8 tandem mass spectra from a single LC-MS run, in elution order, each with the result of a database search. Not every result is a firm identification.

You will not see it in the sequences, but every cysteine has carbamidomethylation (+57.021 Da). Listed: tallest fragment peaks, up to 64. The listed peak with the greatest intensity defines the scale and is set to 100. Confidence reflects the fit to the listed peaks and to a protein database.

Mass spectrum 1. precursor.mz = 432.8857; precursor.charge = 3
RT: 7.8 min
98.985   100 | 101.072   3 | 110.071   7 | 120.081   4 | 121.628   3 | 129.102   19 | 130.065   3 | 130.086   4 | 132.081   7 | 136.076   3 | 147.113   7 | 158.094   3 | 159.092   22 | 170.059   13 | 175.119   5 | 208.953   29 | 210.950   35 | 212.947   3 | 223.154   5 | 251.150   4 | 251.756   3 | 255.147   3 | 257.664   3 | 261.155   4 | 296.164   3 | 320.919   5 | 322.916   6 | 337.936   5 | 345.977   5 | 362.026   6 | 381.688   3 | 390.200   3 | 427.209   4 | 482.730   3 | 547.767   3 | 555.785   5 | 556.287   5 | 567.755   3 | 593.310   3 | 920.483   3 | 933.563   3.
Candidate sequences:
* WADRLHQENK (prob. 0.90)
Elemental formula: C56H85N19O17; Bonds covered: 4 of 9; Order not fixed by the main ion series: A2-Q7
Assignments: 147.113: y1 +K; 261.155: y2 +N; 390.200: y3 +E; 555.785: y9 2+; 129.102: y1-H2O; 130.086: y1-NH3; 381.688: b6-NH3 2+; 427.209: parent-NH3 3+; 101.072: imm. Q; 110.071: imm. H; 159.092: imm. W; 556.287: y9 2+ 13C

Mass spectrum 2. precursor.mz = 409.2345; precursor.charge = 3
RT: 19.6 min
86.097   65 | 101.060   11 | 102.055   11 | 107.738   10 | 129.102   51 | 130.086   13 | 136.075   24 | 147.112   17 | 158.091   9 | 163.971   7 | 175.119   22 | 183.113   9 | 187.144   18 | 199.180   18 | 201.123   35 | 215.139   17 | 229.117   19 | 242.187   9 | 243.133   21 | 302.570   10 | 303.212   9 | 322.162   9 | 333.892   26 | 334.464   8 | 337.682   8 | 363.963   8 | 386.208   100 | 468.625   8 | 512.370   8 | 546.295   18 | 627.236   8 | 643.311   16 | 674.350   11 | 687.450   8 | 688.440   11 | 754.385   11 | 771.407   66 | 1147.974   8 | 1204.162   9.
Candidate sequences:
* VELIPQNERK (prob. 0.99)
Elemental formula: C53H92N16O17; Bonds covered: 6 of 9; Order not fixed by the main ion series: V1-E2, N7-E8
Assignments: 147.112: y1 +K; 303.212: y2 +R; 546.295: y4 +NE; 674.350: y5 +Q; 337.682: y5 2+; 771.407: y6 +P; 386.208: y6 2+; 229.117: b2 +VE; 129.102: y1-H2O; 130.086: y1-NH3; 754.385: y6-NH3; 201.123: a2; 215.139: internal EL-CO; 243.133: internal EL; 86.097: imm. L/I; 102.055: imm. E

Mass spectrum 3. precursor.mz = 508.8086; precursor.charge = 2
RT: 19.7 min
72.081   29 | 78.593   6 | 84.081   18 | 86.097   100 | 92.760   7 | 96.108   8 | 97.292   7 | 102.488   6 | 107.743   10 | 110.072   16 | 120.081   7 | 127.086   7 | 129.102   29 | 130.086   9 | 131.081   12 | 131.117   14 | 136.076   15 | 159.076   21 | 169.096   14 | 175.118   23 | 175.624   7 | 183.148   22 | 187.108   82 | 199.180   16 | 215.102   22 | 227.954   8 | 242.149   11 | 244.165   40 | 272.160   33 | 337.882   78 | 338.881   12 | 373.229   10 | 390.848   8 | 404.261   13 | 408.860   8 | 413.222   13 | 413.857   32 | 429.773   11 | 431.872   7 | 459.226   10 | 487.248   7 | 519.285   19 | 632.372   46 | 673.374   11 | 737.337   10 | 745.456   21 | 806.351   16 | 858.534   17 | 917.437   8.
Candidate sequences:
* SALILDKTR (prob. 0.99)
Elemental formula: C44H81N13O14; Bonds covered: 6 of 8; Order not fixed by the main ion series: S1-A2, K7-T8
Assignments: 175.118: y1 +R; 404.261: y3 +KT; 519.285: y4 +D; 632.372: y5 +L; 745.456: y6 +I; 373.229: y6 2+; 858.534: y7 +L; 429.773: y7 2+; 159.076: b2 +SA; 272.160: b3 +L; 131.081: a2; 244.165: a3; 84.081: imm. K-NH3; 86.097: imm. L/I

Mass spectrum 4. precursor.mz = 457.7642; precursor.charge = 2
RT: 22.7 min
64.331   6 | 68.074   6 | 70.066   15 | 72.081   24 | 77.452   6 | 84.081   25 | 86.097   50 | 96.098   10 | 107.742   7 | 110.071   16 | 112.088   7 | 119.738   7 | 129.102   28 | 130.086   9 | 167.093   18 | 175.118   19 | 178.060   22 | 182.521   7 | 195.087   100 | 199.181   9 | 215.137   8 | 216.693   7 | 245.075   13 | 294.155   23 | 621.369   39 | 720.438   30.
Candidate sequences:
* GHVYILGR (prob. 0.90)
Elemental formula: C42H67N13O10; Bonds covered: 3 of 7; Order not fixed by the main ion series: G1-H2, Y4-G7
Assignments: 175.118: y1 +R; 621.369: y5; 720.438: y6 +V; 195.087: b2 +GH; 294.155: b3 +V; 167.093: a2; 72.081: imm. V; 86.097: imm. L/I; 110.071: imm. H; 112.088: imm. R-NH3

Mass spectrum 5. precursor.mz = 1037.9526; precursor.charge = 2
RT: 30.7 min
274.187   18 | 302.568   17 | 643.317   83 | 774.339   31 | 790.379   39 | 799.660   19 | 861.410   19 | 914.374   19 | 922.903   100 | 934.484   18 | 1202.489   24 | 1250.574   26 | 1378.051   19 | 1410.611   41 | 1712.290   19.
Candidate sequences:
* TEPAEHCQNFAFPQNER (prob. 0.90)
Elemental formula: C88H127N27O30S; Bonds covered: 7 of 16; Order not fixed by the main ion series: T1-E2, P3-E5, Q8-F10, P13-R17
Assignments: 643.317: y5; 790.379: y6 +F; 861.410: y7 +A; 1250.574: y10 +QNF; 1410.611: y11 +C; 774.339: y12 2+ +H; 922.903: y15 2+ +PAE

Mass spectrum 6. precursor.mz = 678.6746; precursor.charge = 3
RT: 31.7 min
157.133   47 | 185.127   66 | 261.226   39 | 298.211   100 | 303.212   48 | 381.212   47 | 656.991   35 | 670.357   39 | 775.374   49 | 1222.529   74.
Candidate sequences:
* LATAQLTLGGESGSGESGDKR (prob. 0.60)
Assignments: 303.212: y2 +KR; 1222.529: y13; 775.374: y16 2+ +LTL; 185.127: b2 +LA; 157.133: a2

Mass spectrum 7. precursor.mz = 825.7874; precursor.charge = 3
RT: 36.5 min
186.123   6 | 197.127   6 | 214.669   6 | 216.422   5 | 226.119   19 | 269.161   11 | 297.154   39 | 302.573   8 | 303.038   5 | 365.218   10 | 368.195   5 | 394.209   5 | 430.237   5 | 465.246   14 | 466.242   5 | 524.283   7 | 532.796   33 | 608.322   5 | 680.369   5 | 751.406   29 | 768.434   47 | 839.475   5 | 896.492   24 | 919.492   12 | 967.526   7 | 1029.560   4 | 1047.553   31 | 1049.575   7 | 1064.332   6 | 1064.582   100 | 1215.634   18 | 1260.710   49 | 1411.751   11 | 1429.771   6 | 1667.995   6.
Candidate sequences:
* TGKPQPAAPAQPAPVPAGAPAGIASPR (prob. 0.90)
Elemental formula: C110H179N33O32; Bonds covered: 11 of 26; Order not fixed by the main ion series: T1-A7, P9-A10, P12-A13, P14-V15, P20-I23, A24-R27
Assignments: 430.237: y4; 768.434: y8; 839.475: y9 +A; 896.492: y10 +G; 967.526: y11 +A; 1064.582: y12 +P; 532.796: y12 2+; 1260.710: y14 +PV; 680.369: b7; 751.406: b8 +A; 919.492: b10 +PA; 1047.553: b11 +Q; 524.283: b11 2+; 1215.634: b13 +PA; 608.322: b13 2+; 1411.751: b15 +PV; 269.161: b3-H2O; 1029.560: b11-H2O; 186.123: internal GK; 197.127: internal PV; 226.119: internal PQ; 297.154: internal QPA; 365.218: internal PAPV; 394.209: internal PQPA; 465.246: internal PQPAA

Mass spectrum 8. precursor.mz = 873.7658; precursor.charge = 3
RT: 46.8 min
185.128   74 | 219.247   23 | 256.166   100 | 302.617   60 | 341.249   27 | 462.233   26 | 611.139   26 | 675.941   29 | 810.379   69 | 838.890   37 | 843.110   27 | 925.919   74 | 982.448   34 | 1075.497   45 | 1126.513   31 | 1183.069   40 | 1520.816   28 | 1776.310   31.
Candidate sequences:
* LAALTGEISSGPGAQDEEMKDATVTK (prob. 0.90)
Elemental formula: C109H183N29O43S; Bonds covered: 7 of 25; Order not fixed by the main ion series: L1-A2, L4-T5, G6-E7, P12-K26
Assignments: 810.379: y15 2+; 838.890: y16 2+ +G; 925.919: y18 2+ +SS; 982.448: y19 2+ +I; 1075.497: y21 2+ +GE; 185.128: b2 +LA; 256.166: b3 +A

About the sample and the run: Material from Aspergillus brasiliensis CBS 101740 was analysed. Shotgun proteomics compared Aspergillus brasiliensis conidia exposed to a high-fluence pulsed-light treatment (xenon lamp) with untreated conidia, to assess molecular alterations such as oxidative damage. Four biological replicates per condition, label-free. Conditions of this sample: strain: CBS 101740; material: conidia; treatment: untreated control; dose: 0 J/cm2. Enzyme used for proteolysis: trypsin. Which instrument? Q Exactive HF.